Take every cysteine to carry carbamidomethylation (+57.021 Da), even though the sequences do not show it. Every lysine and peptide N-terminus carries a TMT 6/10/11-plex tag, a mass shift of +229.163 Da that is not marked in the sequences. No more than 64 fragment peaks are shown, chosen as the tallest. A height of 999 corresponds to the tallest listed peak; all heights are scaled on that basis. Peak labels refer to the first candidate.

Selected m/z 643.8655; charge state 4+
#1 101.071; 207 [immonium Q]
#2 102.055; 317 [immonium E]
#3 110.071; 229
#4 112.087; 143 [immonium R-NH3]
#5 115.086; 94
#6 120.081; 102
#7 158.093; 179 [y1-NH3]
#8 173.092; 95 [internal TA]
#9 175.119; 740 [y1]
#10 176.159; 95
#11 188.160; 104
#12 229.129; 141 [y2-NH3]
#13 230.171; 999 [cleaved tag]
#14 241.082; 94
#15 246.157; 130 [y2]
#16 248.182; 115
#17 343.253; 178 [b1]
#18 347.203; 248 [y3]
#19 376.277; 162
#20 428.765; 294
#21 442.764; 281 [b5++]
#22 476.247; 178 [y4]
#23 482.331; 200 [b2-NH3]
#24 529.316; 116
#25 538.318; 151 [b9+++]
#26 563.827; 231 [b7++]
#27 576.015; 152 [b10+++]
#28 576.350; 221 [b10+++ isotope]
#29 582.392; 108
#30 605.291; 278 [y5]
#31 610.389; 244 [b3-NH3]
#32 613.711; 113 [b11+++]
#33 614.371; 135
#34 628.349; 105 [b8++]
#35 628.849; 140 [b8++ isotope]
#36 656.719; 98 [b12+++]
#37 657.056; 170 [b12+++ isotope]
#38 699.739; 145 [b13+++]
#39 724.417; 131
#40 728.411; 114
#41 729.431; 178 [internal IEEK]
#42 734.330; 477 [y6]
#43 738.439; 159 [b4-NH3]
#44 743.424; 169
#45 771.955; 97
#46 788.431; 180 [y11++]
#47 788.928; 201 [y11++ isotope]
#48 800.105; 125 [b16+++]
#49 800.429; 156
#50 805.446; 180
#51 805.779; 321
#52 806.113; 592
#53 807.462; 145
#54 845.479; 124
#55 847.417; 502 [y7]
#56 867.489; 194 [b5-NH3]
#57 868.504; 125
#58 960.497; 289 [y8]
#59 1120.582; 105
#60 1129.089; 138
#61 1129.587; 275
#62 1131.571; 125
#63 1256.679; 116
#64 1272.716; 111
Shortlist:
1. IRQQEIEEKLIEEETAR [very strong, 99%]
Molecular formula: C105[13C]8H192N28[15N]2O37 | Monoisotopic mass: 2571.4274 Da | Mass error: +2.1 ppm | Share of listed intensity explained: 64% | Backbone bonds with an ion: 13 of 16 | Organism: Mus musculus | Precursor neutral mass: 2571.433 Da | Stretches of unproven order: R2-E5

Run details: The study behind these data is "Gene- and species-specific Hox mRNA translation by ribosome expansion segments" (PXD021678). Origin (species): Mus musculus. The study asks how a stem-loop in the 5' UTR of mouse Hoxa9 mRNA recruits ribosomes through rRNA expansion segment ES9S. RNA-protein complexes were pulled down with 4xS1m-aptamer fusion RNAs (Hoxa9 elements P3 and P4 in C3H/10T1/2 cell lysate; Hoxa9 IRES180 and an unrelated viral IRES in E11.5 embryo lysate) against an aptamer-only control, and quantified by TMT 6plex. Recorded for this sample: strain: C3H/10T1/2; material: cell lysate; extract: 4xS1m aptamer RNA pulldown, RNase A eluate. Proteins were proteolysed with trypsin. MS/MS on LTQ Orbitrap Elite, fragmentation by HCD.